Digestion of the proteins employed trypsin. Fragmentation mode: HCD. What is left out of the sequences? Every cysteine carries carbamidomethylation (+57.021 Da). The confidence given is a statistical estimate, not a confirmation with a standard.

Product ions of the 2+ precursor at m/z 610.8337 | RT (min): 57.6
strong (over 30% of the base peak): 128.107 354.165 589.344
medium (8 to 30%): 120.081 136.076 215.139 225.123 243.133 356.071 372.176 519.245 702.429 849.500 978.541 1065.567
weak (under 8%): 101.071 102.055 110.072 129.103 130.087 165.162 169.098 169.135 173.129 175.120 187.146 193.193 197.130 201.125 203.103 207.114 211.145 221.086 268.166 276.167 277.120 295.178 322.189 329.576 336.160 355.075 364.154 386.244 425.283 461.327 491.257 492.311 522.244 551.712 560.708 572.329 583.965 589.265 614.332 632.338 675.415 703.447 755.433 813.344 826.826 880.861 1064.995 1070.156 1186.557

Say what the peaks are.
175.120 y1, 322.189 y2, 589.344 y5, 295.178 y5++, 702.429 y6, 849.500 y7, 978.541 y8, 1065.567 y9, 243.133 b2, 372.176 b3, 519.245 b4, 632.338 b5, 572.329 y5-NH3, 225.123 b2-H2O, 354.165 b3-H2O, 128.107 a1, 215.139 a2, 169.098 int PA, 211.145 int IP, 268.166 int PAV, 277.120 int EF, 102.055 imm. E, 120.081 imm. F

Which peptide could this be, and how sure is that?
(+42.01)-LSEFIPAVFR
Assignment confidence: very high